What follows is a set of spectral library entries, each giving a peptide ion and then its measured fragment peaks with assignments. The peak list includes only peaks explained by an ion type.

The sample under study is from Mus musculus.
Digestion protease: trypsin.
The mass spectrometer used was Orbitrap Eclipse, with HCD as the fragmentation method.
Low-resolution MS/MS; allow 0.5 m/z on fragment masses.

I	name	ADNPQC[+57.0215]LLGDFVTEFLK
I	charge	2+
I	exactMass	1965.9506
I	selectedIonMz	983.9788
#mz, norm. int., label
260.1, 0.15, y2
301.1, 0.20, b3
370.2, 0.07, a4
398.1, 0.10, b4
407.2, 0.14, y3
509.4, 0.08, b5-17
526.4, 0.11, b5
637.4, 0.23, y5
686.2, 0.09, b6
736.4, 0.10, y6
799.3, 0.11, b7
834.1, 0.63, y14^2
883.5, 0.17, y7
912.4, 0.08, b8
948.5, 0.21, y16^2
952.5, 0.12, b9-17
998.6, 0.14, y8
1055.6, 1.00, y9
Confidence: 99%

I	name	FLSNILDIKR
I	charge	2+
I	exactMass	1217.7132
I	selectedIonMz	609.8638
#mz, norm. int., label
330.2, 0.10, b3-18
416.2, 0.22, y3
444.3, 0.04, b4-18
462.1, 0.05, b4
480.3, 0.17, y8^2
600.9, 0.17, p-18^2
644.4, 0.10, y5
757.5, 0.12, y6
899.5, 1.00, b8-17
958.5, 0.06, y8
Confidence: 90%